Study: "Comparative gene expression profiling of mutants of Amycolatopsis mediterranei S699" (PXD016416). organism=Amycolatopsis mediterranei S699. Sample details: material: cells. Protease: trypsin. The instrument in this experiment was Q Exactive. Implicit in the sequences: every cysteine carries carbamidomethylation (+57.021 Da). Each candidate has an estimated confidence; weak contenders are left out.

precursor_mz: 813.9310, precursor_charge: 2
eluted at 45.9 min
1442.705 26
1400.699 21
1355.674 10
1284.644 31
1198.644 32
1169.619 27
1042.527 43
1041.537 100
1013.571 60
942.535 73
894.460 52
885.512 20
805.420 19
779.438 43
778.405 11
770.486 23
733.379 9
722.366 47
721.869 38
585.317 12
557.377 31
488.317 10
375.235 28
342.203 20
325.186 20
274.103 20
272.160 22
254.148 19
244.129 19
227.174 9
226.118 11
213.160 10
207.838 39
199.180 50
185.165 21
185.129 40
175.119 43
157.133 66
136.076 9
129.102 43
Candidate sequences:
1. ALSADKFDQYLSLR	99%
Explained intensity: 59% | Cleavages seen: 11 of 13 | Protein: cytochrome-c oxidase (RAM_11170, A0A9R0U7J3) | Protein's organism: Amycolatopsis mediterranei | Stretches of unproven order: Q9-Y10, S12-L13
Annotation:
1442.705 26 [y12]
1400.699 21 [none]
1355.674 10 [y11]
1284.644 31 [y10]
1198.644 32 [none]
1169.619 27 [y9]
1042.527 43 [none]
1041.537 100 [y8]
1013.571 60 [none]
942.535 73 [none]
894.460 52 [y7]
885.512 20 [none]
805.420 19 [precursor-NH3 2+]
779.438 43 [y6]
778.405 11 [y13 2+]
770.486 23 [none]
733.379 9 [b7]
722.366 47 [y12 2+ iso1]
721.869 38 [y12 2+]
585.317 12 [y9 2+]
557.377 31 [none]
488.317 10 [y4]
375.235 28 [y3]
342.203 20 [none]
325.186 20 [b4-H2O]
274.103 20 [internal SAD]
272.160 22 [b3]
254.148 19 [b3-H2O]
244.129 19 [internal DK]
227.174 9 [none]
226.118 11 [none]
213.160 10 [none]
207.838 39 [none]
199.180 50 [none]
185.165 21 [none]
185.129 40 [b2]
175.119 43 [y1]
157.133 66 [a2]
136.076 9 [Y immonium]
129.102 43 [none]
Likely interfering peptide: LLDSGQAGDNVGLLVR [z=2] - b2 227.17, b3 342.20, y5 557.38, y7 770.49, y8 885.51, y9 942.54, y10 1013.57, y12 1198.64, y14 1400.70